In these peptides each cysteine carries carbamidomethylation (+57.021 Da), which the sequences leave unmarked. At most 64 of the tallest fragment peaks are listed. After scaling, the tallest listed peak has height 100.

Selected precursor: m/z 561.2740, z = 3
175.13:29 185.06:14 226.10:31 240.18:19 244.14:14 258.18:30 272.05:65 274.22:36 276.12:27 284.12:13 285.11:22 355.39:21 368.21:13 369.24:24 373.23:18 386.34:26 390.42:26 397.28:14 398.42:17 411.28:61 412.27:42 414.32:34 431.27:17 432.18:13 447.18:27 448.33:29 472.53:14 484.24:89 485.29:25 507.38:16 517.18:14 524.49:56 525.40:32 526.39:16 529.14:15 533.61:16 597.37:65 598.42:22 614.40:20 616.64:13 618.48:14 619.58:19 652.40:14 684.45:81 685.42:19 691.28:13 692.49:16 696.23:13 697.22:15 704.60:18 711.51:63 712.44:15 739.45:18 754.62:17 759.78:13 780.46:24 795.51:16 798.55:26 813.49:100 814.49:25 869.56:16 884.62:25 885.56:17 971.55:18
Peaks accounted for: 813.49 (y6), 484.24 (b4), 684.45 (y5), 597.37 (b5), 711.51 (b6), 411.28 (y3), 524.49 (y4), 274.22 (y2), 175.13 (y1), 485.29 (b4 M+1), 814.49 (y6 M+1), 884.62 (y7), 369.24 (b3), 780.46 (b7-H2O), 598.42 (b5 M+1), 685.42 (y5 M+1), 971.55 (y8), 754.62 (b13++ or y13-H2O++), 885.56 (y7 M+1), 869.56 (b8), 507.38 (y4-NH3), 712.44 (b6 M+1), 244.14 (a2)
Candidates:
- RDPDLNSAECLHVR: 99%
Mods: only the fixed ones; Molecular formula: C68H112N24O24S; Theoretical neutral mass: 1680.8002 Da; Backbone bonds with an ion: 11 of 13; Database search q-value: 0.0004; Stretches of unproven order: R1-P3

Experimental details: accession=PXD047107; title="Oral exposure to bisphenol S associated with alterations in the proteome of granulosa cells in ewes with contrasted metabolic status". The biological material was derived from Ovis aries. Conditions of this sample: strain: Ile-de-France; material: granulosa cells from preovulatory follicles; fraction: gel band 3. The peptides come from proteins digested with trypsin. Run on LTQ Orbitrap Velos. Fragments were measured at unit resolution, so match them within 0.5 m/z.